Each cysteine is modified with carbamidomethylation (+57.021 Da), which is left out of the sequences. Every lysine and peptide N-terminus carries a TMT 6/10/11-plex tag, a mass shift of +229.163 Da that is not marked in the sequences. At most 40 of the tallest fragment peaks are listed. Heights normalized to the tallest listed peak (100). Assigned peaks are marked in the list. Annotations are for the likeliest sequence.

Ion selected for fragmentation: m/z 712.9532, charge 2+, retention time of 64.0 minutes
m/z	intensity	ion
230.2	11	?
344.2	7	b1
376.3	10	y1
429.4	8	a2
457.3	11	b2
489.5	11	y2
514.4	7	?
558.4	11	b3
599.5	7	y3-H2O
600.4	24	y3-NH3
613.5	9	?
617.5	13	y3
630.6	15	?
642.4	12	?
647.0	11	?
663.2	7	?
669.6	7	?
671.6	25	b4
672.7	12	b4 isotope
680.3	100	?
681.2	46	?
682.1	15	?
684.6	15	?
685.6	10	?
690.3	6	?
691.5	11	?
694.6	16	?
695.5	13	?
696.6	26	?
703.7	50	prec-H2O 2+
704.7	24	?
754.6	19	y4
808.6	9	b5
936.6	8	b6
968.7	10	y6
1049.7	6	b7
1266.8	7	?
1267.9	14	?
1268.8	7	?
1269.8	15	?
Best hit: NLTLHQLK
Conf.: confident, 99%
Monoisotopic mass: 1423.8917 Da | Intensity explained: 37% | Bonds covered: 7 of 7 | Protein match: HTH-type transcriptional activator CmpR (cmpR, Q9F1R2) | Species: Synechococcus elongatus

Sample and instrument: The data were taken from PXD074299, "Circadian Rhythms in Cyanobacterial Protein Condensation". The sample was prepared from Synechococcus elongatus PCC 7942 = FACHB-805. Recorded for this sample: strain: PCC 7942; time: dusk; extract: insoluble pellet fraction. The proteins underwent trypsin digestion. How were the spectra acquired? On Orbitrap Fusion Lumos, using CID. Fragment tolerance: 0.5 m/z.